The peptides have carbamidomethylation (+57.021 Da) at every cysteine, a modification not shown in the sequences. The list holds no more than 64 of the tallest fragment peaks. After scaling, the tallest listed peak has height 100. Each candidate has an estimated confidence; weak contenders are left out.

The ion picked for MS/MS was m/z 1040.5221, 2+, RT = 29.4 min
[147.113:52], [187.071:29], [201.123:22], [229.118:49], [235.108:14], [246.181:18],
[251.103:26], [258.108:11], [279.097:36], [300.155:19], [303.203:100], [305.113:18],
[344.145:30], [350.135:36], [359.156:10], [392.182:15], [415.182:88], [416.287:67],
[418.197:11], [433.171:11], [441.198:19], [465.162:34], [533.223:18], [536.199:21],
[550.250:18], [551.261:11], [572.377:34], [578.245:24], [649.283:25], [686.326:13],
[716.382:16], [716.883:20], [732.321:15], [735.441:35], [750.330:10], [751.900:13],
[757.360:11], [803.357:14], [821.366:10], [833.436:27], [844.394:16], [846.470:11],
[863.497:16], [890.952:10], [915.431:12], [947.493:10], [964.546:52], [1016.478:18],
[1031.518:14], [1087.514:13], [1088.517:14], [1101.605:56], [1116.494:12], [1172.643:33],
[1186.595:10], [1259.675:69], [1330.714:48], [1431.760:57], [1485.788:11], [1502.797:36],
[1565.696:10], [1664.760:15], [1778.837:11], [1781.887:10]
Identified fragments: 147.113 y1, 246.181 y2, 303.203 y3, 416.287 y4, 572.377 y6, 735.441 y7, 863.497 y8, 964.546 y9, 1101.605 y10, 1172.643 y11, 1259.675 y12, 1330.714 y13, 1431.760 y14, 716.382 y14++, 1502.797 y15, 751.900 y15++, 833.436 y16++, 890.952 y17++, 947.493 y18++, 187.071 b2, 300.155 b3, 415.182 b4, 578.245 b5, 649.283 b6, 750.330 b7, 821.366 b8, 1116.494 b11, 1565.696 b15, 1664.760 b16, 846.470 y8-NH3, 732.321 b7-H2O, 803.357 b8-H2O, 550.250 a5, 1031.518 precursor-H2O++, 201.123 internal DI-CO, 229.118 internal DI, 235.108 internal YA, 251.103 internal DY-CO, 279.097 internal DY, 344.145 internal DID, 350.135 internal DYA, 392.182 internal IDY, 716.883 y14++ iso1
Possible sequences:
* ADIDYATASAHTQYGVIGVK (prob. 0.99)
PTMs: none
Elemental formula: C92H142N24O31
Explained intensity: 81%
Bond coverage: 18 of 19
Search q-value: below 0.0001
Protein: Small ribosomal subunit protein uS3 (rpsC, B6EPT1)
Order taken from the database: A1-D2

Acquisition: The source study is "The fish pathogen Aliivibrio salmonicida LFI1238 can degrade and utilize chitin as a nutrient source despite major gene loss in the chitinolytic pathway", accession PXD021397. The sample under study is from Aliivibrio salmonicida LFI1238. The sample: strain: LFI1238; medium: minimal medium with 1% beta-chitin as sole carbon source; time: mid-exponential phase. Cleavage enzyme: trypsin. The spectra come from Q Exactive, and fragmentation was by HCD.